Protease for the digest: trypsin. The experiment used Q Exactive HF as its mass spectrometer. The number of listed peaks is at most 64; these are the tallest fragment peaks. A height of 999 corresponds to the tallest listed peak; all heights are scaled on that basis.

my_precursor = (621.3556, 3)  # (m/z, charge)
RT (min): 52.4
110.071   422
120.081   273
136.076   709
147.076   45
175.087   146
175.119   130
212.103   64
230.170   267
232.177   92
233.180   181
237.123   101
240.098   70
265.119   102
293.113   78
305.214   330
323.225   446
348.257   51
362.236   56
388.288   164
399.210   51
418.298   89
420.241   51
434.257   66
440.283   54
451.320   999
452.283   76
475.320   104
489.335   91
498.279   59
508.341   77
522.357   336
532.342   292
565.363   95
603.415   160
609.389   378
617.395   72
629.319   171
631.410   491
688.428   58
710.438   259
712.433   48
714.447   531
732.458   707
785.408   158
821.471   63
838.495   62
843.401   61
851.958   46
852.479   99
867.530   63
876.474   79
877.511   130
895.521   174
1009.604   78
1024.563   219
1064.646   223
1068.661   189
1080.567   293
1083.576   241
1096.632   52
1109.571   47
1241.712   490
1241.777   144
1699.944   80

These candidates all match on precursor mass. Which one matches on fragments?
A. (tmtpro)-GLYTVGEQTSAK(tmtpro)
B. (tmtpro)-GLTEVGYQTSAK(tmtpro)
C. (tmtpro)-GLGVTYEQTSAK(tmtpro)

C, namely (tmtpro)-GLGVTYEQTSAK(tmtpro).

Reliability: very high, 99%
Peak identities: 136.076 is imm Y, 237.123 is int TY-CO, 265.119 is int TY, 293.113 is int YE, 305.214 is whole tag, 362.236 is b1, 451.320 is y1, 475.320 is b2, 522.357 is y2, 532.342 is b3, 603.415 is a4, 609.389 is y3, 631.410 is b4, 710.438 is y4, 714.447 is b5-H2O, 732.458 is b5, 821.471 is y5-NH3, 838.495 is y5, 867.530 is a6, 877.511 is b6-H2O, 895.521 is b6, 1024.563 is b7